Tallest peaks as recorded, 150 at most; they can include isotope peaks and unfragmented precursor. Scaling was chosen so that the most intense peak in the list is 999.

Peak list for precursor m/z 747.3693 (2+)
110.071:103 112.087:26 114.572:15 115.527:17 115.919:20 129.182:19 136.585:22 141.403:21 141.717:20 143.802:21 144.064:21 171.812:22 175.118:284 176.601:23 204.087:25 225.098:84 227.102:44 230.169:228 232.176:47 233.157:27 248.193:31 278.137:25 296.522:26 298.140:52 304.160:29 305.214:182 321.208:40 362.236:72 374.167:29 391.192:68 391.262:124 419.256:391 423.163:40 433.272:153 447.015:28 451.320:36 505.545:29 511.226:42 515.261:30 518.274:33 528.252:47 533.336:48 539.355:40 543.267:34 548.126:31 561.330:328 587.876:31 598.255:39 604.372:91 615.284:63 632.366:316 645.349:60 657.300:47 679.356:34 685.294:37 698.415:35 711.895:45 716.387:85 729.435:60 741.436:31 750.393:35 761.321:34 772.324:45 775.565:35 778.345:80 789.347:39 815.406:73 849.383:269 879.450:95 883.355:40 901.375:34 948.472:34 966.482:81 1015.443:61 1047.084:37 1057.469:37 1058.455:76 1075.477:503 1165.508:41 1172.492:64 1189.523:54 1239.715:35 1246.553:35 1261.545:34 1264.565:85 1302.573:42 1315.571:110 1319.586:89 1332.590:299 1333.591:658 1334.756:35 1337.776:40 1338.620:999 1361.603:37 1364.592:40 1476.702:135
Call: [TMTpro]-NPEAYSHSER
Conf.: confident
Modified residues: a TMTpro tag on the N-terminus | Chemical formula: C57[13C]7H97N17[15N]2O22 | Intensity explained: 34% | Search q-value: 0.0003 | Protein match: Xylulose kinase (Xylb, Q3TNA1) | Position in protein: 198-207 | Order taken from the database: P2-E3
Fragment assignments: y9 1075.48, b1 419.26, y1 175.12, y7 849.38, intact tag 305.21, a1 391.26, Imm-H 110.07, b5 879.45, b4 716.39, b6 966.48, y6 778.35, y9-NH3 1058.46, y3 391.19, y5 615.28, b3 645.35, internal PEA 298.14, y4 528.25, y4-NH3 511.23, y5-NH3 598.26, internal PEAYSH 685.29, y9-H2O 1057.47, b7-H2O++ 543.27, y6-NH3 761.32, b6-H2O 948.47, y2 304.16, y3-NH3 374.17, Imm-R-NH3 112.09

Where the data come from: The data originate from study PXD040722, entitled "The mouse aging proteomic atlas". The sample material stems from Mus musculus. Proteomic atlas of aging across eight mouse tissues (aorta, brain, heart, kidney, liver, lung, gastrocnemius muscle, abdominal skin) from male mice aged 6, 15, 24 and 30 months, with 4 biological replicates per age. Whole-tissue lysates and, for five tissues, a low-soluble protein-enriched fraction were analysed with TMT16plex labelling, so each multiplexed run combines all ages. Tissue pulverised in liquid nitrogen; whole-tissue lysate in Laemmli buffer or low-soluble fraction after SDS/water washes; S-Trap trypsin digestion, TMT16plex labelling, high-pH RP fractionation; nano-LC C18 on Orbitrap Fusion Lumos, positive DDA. Recorded for this sample: strain: C57BL/6J; genotype: wild type; mixed in run: ages 6, 15, 24 and 30 months. Digestion enzyme: trypsin. For these measurements the instrument was Orbitrap Fusion Lumos.